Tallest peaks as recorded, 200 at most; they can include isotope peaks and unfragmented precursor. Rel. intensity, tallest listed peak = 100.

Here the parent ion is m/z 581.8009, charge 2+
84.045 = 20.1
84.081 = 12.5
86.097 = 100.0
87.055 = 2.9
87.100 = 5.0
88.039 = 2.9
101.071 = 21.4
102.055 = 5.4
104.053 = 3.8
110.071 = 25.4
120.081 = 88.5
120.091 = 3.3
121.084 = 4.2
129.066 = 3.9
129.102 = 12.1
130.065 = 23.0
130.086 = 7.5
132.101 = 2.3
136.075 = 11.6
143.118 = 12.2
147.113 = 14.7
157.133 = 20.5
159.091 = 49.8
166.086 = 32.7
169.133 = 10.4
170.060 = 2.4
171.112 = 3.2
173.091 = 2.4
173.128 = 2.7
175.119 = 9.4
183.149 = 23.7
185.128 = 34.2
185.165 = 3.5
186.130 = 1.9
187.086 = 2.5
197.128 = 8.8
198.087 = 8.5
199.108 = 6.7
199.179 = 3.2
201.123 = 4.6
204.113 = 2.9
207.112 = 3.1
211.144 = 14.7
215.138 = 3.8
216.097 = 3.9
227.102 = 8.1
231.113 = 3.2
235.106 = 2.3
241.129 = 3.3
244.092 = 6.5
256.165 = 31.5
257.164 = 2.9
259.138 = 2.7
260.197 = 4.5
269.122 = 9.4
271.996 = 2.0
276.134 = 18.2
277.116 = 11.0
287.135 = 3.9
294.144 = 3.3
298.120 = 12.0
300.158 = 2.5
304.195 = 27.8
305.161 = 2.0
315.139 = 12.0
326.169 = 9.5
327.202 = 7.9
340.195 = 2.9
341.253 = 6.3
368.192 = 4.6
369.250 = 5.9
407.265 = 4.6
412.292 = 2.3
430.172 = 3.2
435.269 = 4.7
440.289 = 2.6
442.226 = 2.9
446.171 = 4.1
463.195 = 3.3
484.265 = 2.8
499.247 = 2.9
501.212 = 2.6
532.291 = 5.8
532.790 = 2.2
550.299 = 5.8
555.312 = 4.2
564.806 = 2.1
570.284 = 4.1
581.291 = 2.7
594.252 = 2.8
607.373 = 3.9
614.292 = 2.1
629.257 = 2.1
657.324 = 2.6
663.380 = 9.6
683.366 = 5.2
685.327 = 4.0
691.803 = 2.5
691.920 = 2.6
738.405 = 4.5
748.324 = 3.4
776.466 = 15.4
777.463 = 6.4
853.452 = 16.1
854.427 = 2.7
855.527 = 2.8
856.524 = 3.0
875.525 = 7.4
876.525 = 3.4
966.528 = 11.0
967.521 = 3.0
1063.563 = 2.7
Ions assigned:
84.05  Imm-Q-NH3
86.10  Imm-L/I
87.10  Imm-L/I 13C
88.04  Imm-D
101.07  Imm-Q
120.08  Imm-F
121.08  Imm-F 13C
157.13  a2
159.09  Imm-W
166.09  y1
185.13  b2
186.13  b2 13C
256.17  b3
276.13  y2-H2O
277.12  y2-NH3
294.14  y2
327.20  int AALA
341.25  a4
369.25  b4
412.29  a5
430.17  int DQW
440.29  b5
463.20  y3-NH3
501.21  int ADQW
555.31  b6
683.37  b7
Sequence: LAALADQWQF 0.99
Error: +4.6 ppm
Intensity explained: 47%
Bonds covered: 8 of 9
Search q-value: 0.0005
Neutral mass: 1161.587 Da
Peptide ends: one end was not made by the enzyme
Residues whose order the peaks leave open: L1-A2

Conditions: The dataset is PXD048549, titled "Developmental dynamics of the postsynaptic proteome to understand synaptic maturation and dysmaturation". The study's record names Callithrix jacchus and Mus musculus. The sample: health: normal; time: adult; extract: postsynaptic density fraction. Protease used: trypsin. Spectra were acquired by HCD fragmentation; the instrument was Q Exactive HF-X.